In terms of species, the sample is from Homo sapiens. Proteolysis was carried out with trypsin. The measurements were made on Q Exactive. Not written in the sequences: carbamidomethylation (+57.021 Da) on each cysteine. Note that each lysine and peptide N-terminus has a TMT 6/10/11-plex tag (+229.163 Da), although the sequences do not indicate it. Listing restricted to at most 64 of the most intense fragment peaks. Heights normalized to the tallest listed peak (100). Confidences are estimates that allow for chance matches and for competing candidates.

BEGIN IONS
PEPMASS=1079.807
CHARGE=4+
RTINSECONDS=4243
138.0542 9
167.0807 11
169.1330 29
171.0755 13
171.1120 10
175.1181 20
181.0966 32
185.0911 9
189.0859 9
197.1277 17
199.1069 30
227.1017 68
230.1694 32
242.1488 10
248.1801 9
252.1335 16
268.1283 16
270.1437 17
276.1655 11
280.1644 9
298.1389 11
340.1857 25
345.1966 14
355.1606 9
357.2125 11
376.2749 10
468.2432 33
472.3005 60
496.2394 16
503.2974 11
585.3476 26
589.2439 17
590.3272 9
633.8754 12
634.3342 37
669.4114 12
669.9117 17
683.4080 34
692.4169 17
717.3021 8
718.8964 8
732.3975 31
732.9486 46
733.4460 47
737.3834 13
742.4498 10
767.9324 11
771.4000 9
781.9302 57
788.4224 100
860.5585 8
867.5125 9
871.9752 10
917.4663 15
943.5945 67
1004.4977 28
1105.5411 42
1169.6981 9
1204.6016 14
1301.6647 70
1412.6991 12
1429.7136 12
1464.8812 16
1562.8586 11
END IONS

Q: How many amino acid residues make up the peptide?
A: It contains 36 residues.

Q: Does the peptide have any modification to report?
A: Yes, it has phosphorylation on T5.

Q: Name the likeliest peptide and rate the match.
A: {"SSVKT[Phospho]PEPVVPTAPELQPSTSTDQPVTSEPTSQVTR": "95%"}

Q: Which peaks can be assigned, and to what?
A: [(175.1181, "y1+"), (276.1655, "y2+"), (590.3272, "y5+"), (788.4224, "y7+"), (917.4663, "y8+"), (1004.4977, "y9+"), (1105.5411, "y10+"), (1204.6016, "y11+"), (1301.6647, "y12+"), (1429.7136, "y13+"), (503.2974, "b3+"), (860.5585, "b4+"), (634.3342, "b7++"), (732.3975, "b9++"), (1562.8586, "b10+"), (781.9302, "b10++"), (771.4000, "y7-NH3+"), (1412.6991, "y13-NH3+"), (943.5945, "b5-H3PO4+"), (472.3005, "b5-H3PO4++"), (1169.6981, "b7-H3PO4+"), (585.3476, "b7-H3PO4++"), (633.8754, "b8-H3PO4++"), (683.4080, "b9-H3PO4++"), (1464.8812, "b10-H3PO4+"), (732.9486, "b10-H3PO4++"), (871.9752, "b12-H2O++"), (867.5125, "b13-H3PO4++"), (167.0807, "PS-H2O internal"), (169.1330, "PV-CO internal"), (171.0755, "ST-H2O internal"), (171.1120, "PT-CO internal"), (181.0966, "PT-H2O internal"), (185.0911, "PS internal"), (189.0859, "ST internal"), (197.1277, "PV internal"), (199.1069, "PT internal"), (227.1017, "PE internal"), (242.1488, "LQ internal"), (252.1335, "PTA-H2O internal"), (270.1437, "PTA internal"), (298.1389, "APE internal"), (340.1857, "PEL internal"), (468.2432, "PELQ internal"), (496.2394, "PTAPE internal"), (589.2439, "PSTSTD internal"), (230.1694, "whole tag"), (733.4460, "b10-H3PO4++ iso1")]